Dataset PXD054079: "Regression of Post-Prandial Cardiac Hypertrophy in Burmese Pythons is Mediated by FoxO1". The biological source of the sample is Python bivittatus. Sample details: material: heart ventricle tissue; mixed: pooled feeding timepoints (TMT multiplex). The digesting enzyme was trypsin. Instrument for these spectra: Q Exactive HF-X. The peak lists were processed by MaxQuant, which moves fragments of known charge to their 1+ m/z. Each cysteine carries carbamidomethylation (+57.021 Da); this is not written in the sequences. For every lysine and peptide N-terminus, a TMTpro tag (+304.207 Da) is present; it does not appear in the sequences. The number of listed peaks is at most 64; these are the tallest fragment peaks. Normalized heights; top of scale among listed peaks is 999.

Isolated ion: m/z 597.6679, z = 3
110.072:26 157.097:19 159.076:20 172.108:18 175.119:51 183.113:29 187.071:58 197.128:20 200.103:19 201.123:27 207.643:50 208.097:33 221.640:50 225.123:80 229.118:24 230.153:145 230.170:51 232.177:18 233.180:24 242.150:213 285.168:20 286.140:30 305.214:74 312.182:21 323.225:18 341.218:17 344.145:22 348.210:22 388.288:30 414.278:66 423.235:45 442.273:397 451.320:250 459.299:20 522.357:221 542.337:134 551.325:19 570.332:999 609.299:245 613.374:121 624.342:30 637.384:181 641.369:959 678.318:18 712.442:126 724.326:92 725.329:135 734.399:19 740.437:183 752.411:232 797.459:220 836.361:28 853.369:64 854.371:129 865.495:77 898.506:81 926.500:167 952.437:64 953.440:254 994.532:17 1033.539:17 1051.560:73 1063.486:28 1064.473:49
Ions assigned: y1+ +K = 451.320, y2+ +A = 522.357, y3+ +D = 637.384, y4+ +D = 752.411, y5+ +L = 865.495, y6+ +E = 994.532, y7+ +G = 1051.560, b1+ +H = 442.273, b1++ = 221.640, b2+ +Q = 570.332, b3+ +A = 641.369, b4+ +V = 740.437, b5+ +G = 797.459, b6+ +E = 926.500, y4-H2O+ = 734.399, y7-H2O+ = 1033.539, b3-NH3+ = 624.342, b3-H2O++ = 312.182, a1+ = 414.278, a2+ = 542.337, a3+ = 613.374, a4+ = 712.442, a6+ = 898.506, internal VG = 157.097, internal GE-CO = 159.076, internal QA-CO = 172.108, internal GE = 187.071, internal QA = 200.103, internal LD-CO = 201.123, internal LD = 229.118, internal VGE = 286.140, internal LDD = 344.145, imm. H = 110.072, cleaved tag = 305.214
Call: HQAVGELDDAK
Estimated confidence: 99%
Modifications: only the fixed ones
Calculated monoisotopic mass: 1789.9820 Da
Precursor mass error: -0.0 ppm
Cleavages seen: 10 of 10
Protein match: von Willebrand factor A domain-containing protein 8 (VWA8, A0A9F2NQF7)
Location: 1584-1594
Taxon: Python bivittatus
Order not shown by the fragments: none